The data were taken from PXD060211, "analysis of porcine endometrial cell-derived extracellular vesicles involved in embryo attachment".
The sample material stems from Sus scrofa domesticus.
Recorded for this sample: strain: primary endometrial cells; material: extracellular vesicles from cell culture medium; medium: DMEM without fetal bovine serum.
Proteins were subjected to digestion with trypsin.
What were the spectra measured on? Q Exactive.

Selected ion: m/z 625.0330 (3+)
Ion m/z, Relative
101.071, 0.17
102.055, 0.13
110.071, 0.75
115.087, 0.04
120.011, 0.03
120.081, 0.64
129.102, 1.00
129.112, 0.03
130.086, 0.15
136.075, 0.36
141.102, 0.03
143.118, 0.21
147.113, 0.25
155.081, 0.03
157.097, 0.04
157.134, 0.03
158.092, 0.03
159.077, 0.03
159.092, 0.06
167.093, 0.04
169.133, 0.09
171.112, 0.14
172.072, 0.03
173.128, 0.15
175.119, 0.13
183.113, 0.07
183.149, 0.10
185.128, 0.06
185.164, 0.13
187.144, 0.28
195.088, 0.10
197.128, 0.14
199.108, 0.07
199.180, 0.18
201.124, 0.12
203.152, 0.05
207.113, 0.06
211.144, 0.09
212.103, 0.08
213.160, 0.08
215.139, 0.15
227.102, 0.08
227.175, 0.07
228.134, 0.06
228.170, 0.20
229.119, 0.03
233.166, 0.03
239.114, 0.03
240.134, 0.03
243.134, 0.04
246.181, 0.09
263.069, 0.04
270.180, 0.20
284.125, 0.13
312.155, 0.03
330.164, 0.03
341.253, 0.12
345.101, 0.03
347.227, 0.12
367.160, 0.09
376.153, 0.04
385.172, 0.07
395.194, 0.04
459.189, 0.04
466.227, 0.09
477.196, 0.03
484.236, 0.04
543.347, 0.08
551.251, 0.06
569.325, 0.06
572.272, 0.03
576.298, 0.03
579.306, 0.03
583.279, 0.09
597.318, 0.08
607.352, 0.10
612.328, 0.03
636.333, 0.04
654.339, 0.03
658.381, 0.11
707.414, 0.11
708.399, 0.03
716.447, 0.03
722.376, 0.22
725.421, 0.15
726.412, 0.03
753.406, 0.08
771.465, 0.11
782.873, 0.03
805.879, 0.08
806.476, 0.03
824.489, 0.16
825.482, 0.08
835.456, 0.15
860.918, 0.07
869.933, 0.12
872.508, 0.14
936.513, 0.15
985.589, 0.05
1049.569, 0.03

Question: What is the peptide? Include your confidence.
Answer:
1. VKIPEGTVLTLDM(+15.99)LTVK (90%)

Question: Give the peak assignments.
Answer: imm. E = 102.06, y1-H2O+ = 129.10, y1-NH3+ = 130.09, y1+ = 147.11, b2-NH3+ = 211.14, b2+ = 228.17, y2+ = 246.18, b3+ = 341.25, y3+ = 347.23, y5-CH4SO+ = 543.35, y5+ = 607.35, y6-CH4SO+ = 658.38, b7-H2O+ = 707.41, b7-NH3+ = 708.40, y6+ = 722.38, b7+ = 725.42, y7-CH4SO+ = 771.47, b8-H2O+ = 806.48, b8+ = 824.49, y7+ = 835.46, y8-CH4SO+ = 872.51, y8+ = 936.51, y9-CH4SO+ = 985.59